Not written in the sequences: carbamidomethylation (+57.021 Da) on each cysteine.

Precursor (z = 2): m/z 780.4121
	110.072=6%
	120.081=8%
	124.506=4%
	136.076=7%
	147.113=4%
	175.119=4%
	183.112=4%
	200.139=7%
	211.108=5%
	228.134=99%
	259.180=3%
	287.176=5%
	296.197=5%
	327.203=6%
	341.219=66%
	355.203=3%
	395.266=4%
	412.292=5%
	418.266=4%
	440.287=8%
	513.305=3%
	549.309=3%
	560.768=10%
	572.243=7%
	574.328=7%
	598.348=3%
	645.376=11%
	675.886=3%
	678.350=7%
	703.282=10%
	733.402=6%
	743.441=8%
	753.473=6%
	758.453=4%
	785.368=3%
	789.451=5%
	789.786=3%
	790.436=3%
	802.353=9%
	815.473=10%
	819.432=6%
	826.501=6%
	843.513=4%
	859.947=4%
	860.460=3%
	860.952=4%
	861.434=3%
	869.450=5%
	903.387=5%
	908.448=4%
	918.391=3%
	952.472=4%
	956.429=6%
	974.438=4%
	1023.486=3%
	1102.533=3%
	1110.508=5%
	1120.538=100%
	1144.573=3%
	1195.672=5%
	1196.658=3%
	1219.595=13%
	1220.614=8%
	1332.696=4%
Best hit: INIVPDMVEMVTAK
Assignment confidence: 99%
PTMs: none
Mass error: -0.2 ppm
Explained intensity: 60%
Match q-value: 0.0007
Observed mass: 1558.810 Da
Residues whose order the peaks leave open: I1-N2, D6-V8, V11-A13
Matched peaks: 147.113 y1, 418.266 y4, 549.309 y5, 678.350 y6, 1023.486 y9, 1120.538 y10, 560.768 y10²⁺, 1332.696 y12, 228.134 b2, 341.219 b3, 440.287 b4, 1102.533 y10-H2O, 211.108 b2-NH3, 200.139 a2, 412.292 a4, 327.203 NIV internal, 572.243 PDMVE internal, 703.282 PDMVEM internal

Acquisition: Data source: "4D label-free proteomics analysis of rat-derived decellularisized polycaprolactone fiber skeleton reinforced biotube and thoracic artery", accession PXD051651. The sample under study is from Rattus norvegicus. Sample conditions: material: decellularized polycaprolactone fiber reinforced biotube. Proteolysis: trypsin. Tandem mass spectra were obtained on Orbitrap Fusion by means of HCD fragmentation.